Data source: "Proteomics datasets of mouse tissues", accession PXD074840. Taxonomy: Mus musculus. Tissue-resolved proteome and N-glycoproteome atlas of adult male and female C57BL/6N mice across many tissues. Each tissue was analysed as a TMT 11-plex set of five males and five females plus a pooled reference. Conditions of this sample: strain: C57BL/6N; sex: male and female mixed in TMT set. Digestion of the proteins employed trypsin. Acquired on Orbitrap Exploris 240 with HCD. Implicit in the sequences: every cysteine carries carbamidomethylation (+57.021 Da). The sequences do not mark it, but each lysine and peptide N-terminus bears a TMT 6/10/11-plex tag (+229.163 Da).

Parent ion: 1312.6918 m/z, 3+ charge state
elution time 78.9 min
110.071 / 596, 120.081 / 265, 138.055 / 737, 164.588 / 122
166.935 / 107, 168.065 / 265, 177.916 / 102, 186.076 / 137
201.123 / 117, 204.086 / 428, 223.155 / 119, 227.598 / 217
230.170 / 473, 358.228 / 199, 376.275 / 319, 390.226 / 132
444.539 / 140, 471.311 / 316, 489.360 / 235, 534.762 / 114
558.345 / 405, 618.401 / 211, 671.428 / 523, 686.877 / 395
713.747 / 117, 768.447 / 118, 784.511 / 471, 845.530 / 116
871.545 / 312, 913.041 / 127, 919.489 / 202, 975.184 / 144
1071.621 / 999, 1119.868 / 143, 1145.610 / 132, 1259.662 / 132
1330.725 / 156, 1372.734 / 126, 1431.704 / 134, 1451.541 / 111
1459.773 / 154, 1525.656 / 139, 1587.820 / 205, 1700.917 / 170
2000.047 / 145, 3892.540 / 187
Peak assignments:
- 376.28: y1 +K
- 489.36: y2 +L
- 618.40: y3 +E
- 845.53: y5 +NL
- 1071.62: y7 +PE
- 1330.73: y9 +CV
- 1459.77: y10 +E
- 1587.82: y11 +Q
- 1700.92: y12 +I
- 919.49: y13^2+ +H
- 358.23: b1 +Q
- 471.31: b2 +L
- 558.35: b3 +S
- 671.43: b4 +L
- 784.51: b5 +I
- 871.55: b6 +S
- 1145.61: b9 +GCG
- 1259.66: b10 +N
- 1372.73: b11 +L
- 2000.05: b18
- 201.12: int(LS)
- 110.07: H immonium
- 230.17: cleaved tag
Assignment: QLSLISGCGNLAEAVEGAVHIQECVPENLELK - 0.99
Monoisotopic mass: 3935.0538 Da
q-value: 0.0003
Protein: Lambda-crystallin homolog (Cryl1, Q99KP3)
Protein positions: 71-102
Order not shown by the fragments: G7-G9, A12-A18, C24-V25, P26-E27, N28-L29